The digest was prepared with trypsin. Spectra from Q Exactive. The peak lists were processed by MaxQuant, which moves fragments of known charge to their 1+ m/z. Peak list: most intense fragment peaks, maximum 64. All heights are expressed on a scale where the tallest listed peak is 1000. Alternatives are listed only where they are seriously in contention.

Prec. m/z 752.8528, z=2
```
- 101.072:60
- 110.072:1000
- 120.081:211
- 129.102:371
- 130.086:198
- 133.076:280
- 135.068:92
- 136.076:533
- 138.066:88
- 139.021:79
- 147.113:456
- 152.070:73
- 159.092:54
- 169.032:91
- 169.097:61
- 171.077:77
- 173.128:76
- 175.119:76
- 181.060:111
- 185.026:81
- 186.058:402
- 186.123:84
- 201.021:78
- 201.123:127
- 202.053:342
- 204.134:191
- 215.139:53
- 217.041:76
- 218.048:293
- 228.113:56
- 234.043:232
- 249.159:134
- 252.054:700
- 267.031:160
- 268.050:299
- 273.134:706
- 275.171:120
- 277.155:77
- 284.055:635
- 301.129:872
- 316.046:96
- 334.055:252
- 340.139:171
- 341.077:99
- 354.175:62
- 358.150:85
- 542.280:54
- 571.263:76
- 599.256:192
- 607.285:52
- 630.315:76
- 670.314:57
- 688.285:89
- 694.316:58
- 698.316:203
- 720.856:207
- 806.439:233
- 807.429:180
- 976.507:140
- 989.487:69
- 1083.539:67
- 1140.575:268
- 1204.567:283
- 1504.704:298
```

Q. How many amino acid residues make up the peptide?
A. Residues: 14.

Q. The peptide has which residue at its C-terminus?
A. Lysine, K.

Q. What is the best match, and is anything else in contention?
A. {"HYGPGWLSM(ox)ANAGK": "99%"}

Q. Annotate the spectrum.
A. 110.072 = immonium H, 129.102 = y1-H2O, 130.086 = y1-NH3, 136.076 = immonium Y, 147.113 = y1, 159.092 = immonium W, 186.123 = y2-H2O, 204.134 = y2, 273.134 = a2, 275.171 = y3, 301.129 = b2, 340.139 = b3-H2O, 358.150 = b3, 607.285 = y6, 694.316 = y7, 720.856 = precursor-CH4SO++, 1140.575 = y12-CH4SO, 1204.567 = y12, 1504.704 = precursor